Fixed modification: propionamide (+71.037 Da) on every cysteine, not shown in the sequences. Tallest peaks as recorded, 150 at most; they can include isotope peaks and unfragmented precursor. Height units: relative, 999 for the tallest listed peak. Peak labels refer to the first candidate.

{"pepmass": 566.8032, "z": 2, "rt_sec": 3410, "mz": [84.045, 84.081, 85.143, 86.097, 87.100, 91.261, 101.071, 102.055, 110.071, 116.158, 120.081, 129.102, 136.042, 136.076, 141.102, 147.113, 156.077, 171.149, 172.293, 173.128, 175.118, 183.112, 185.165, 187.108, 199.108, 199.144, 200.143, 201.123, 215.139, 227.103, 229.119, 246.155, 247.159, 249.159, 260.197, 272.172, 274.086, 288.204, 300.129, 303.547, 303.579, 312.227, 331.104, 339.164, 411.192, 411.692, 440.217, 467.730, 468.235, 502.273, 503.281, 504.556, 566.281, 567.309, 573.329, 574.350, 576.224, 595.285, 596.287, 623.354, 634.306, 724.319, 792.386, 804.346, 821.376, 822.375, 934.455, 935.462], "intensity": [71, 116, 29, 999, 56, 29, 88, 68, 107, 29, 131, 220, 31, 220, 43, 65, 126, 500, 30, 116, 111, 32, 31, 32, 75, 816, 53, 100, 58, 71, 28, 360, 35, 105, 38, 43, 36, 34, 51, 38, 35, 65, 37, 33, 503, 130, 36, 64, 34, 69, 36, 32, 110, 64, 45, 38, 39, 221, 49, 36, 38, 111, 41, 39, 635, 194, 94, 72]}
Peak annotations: 86.097 = imm. L/I, 199.144 = b2, 821.376 = y7, 411.192 = y7^2+, 171.149 = a2, 246.155 = y2, 595.285 = y5, 822.375 = y7 isotope, 120.081 = imm. F, 411.692 = y7^2+ isotope, 175.118 = y1, 724.319 = y6, 934.455 = y8, 199.108 = int(PE-28), 935.462 = y8 isotope, 84.045 = imm. E-18, 227.103 = int(PE), 102.055 = imm. E, 312.227 = b3, 467.730 = y8^2+, 87.100 = imm. L/I isotope, 596.287 = y5 isotope, 576.224 = int(PESFD), 804.346 = y7-17, 247.159 = y2 isotope, 468.235 = y8^2+ isotope
Peptide: VVLPESFDAR
P(correct): 99%
Mods: none | Chemical formula: C51H81N13O16 | Precursor error: -0.5 ppm | Bond coverage: 6 of 9 | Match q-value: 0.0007

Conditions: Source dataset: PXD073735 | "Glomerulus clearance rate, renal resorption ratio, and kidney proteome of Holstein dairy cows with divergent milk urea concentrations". The specimen is from Bos taurus. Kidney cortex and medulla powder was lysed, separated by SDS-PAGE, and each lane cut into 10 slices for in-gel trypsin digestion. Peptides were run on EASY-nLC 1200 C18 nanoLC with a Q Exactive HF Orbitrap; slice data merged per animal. The sample: strain: German Holstein; material: kidney cortex and medulla; medium: total mixed ration, 15% crude protein. Proteins were cut into peptides with trypsin. Which instrument? Q Exactive HF.